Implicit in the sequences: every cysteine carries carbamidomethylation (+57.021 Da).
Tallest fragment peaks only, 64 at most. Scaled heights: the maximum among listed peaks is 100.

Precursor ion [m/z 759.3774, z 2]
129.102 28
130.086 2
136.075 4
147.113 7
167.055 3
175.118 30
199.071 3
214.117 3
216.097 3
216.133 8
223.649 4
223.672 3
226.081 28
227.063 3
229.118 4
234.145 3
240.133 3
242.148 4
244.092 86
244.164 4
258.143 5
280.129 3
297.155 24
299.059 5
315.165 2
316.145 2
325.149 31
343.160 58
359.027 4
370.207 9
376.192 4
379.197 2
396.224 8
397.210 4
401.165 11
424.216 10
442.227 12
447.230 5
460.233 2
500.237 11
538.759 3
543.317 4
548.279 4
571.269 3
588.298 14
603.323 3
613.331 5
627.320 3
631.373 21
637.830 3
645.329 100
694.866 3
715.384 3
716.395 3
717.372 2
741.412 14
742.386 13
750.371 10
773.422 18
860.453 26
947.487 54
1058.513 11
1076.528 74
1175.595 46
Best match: ENVVESSKPTAGGSR
Certainty: 99%
PTMs: none | Molecular formula: C61H104N20O25 | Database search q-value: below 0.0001
Ions assigned: {"y1": 175.118, "internal NV": 214.117, "a2": 216.097, "internal SK": 216.133, "b2-H2O": 226.081, "b2-NH3": 227.063, "internal VE": 229.118, "b2": 244.092, "a3": 315.165, "b3-H2O": 325.149, "b3": 343.160, "y4": 376.192, "b4-H2O": 424.216, "b4": 442.227, "y5": 447.230, "y6": 548.279, "b5": 571.269, "y12^2+": 588.298, "y7-H2O": 627.320, "y13^2+": 637.830, "y7": 645.329, "prec-H2O^2+": 750.371, "y8": 773.422, "y9": 860.453, "y10": 947.487, "y11-H2O": 1058.513, "y11": 1076.528, "y12": 1175.595}

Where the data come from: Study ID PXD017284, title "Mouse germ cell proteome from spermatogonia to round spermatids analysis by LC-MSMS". Source organism: Mus musculus. Sample conditions: material: male germ cells; fraction: fraction 1. Digestion protease: trypsin. MS/MS on Q Exactive HF, fragmentation by HCD.